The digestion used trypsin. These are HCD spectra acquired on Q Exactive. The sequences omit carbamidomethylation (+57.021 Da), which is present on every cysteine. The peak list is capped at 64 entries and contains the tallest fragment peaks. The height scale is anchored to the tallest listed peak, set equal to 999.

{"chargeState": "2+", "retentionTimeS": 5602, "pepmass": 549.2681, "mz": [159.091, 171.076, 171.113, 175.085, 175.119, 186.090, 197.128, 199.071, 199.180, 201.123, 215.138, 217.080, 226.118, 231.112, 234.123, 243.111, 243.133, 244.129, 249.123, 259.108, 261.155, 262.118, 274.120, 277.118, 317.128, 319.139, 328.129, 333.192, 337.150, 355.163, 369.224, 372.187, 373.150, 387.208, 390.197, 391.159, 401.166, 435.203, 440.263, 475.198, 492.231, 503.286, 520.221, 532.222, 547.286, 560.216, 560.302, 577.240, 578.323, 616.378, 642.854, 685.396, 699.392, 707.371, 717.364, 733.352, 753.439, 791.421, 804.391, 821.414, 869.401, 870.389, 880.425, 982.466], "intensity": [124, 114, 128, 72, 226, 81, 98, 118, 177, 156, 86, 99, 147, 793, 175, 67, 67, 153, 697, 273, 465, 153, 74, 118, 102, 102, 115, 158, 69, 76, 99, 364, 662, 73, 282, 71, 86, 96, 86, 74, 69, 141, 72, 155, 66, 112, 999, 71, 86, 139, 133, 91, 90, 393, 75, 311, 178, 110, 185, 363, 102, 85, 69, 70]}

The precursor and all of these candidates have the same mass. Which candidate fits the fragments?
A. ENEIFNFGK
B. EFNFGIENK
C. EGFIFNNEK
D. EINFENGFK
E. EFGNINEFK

Which one? B, EFNFGIENK.

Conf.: 99%
Peak labels: 171.113 (internal GI), 215.138 (internal IE-CO), 234.123 (internal FN-CO), 243.133 (internal IE), 244.129 (y2-NH3+), 249.123 (a2+), 259.108 (b2-H2O+), 261.155 (y2+), 262.118 (internal FN), 277.118 (b2+), 319.139 (internal NFG), 372.187 (y3-H2O+), 373.150 (b3-H2O+), 390.197 (y3+), 391.159 (b3+), 503.286 (y4+), 520.221 (b4-H2O+), 560.302 (y5+), 577.240 (b5-H2O+), 707.371 (y6+), 804.391 (y7-NH3+), 821.414 (y7+)